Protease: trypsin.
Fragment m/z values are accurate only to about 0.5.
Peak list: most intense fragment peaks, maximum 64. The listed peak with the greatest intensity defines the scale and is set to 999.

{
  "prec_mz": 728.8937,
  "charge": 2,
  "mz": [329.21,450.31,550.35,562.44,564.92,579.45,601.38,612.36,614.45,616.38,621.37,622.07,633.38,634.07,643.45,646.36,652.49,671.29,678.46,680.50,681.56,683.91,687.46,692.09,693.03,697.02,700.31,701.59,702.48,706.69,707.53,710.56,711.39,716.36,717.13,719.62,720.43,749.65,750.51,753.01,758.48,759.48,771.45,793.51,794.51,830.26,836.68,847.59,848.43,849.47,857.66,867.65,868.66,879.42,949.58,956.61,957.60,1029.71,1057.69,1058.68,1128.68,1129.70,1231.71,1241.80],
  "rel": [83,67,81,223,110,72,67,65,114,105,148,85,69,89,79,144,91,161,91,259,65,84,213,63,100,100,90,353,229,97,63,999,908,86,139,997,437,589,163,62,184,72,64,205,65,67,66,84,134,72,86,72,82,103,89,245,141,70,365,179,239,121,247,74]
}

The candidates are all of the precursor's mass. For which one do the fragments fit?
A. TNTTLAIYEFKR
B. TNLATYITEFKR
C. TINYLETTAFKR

B

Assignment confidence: very high, 99%
Ion assignments: 329.21 -> b3, 450.31 -> y3, 562.44 -> y4-NH3, 564.92 -> y9^2, 579.45 -> y4, 621.37 -> y10^2, 646.36 -> b6-H2O, 678.46 -> y11^2, 680.50 -> y5, 681.56 -> y5 M+1, 719.62 -> p-H2O^2, 793.51 -> y6, 794.51 -> y6 M+1, 956.61 -> y7, 957.60 -> y7 M+1, 1057.69 -> y8, 1058.68 -> y8 M+1, 1128.68 -> y9, 1129.70 -> y9 M+1, 1241.80 -> y10